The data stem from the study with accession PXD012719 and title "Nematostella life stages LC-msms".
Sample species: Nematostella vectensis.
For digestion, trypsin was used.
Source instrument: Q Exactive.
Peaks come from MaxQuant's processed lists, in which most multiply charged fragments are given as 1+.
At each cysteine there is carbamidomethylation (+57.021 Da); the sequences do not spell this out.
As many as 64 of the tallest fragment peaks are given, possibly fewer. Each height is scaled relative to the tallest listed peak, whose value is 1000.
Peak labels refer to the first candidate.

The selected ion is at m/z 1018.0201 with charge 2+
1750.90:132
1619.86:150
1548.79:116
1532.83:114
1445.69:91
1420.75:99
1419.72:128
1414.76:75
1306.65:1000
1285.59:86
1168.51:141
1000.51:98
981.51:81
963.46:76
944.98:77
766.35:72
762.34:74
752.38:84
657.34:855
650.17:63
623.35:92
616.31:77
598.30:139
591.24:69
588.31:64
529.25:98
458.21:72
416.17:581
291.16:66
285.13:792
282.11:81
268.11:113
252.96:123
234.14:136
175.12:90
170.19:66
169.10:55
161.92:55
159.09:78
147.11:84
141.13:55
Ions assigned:
- y1, 147.11
- y2, 234.14
- y5, 623.35
- y6, 752.38
- y14, 1619.86
- y15, 1750.90
- b2, 285.13
- b3, 416.17
- b4, 529.25
- b16(2+), 944.98
Call: FHMLQNVQTALEFLESK
Conf.: good, 90%
Modified residues: none
Elemental formula: C92H143N23O27S
Theoretical neutral mass: 2034.0244 Da
Precursor error: +0.6 ppm
Share of listed intensity explained: 34%
Bond coverage: 7 of 16
Source protein: Calponin-homology (CH) domain-containing protein (NEMVEDRAFT_v1g211305, A7SF38)
Location: 92-108
Taxon: Nematostella vectensis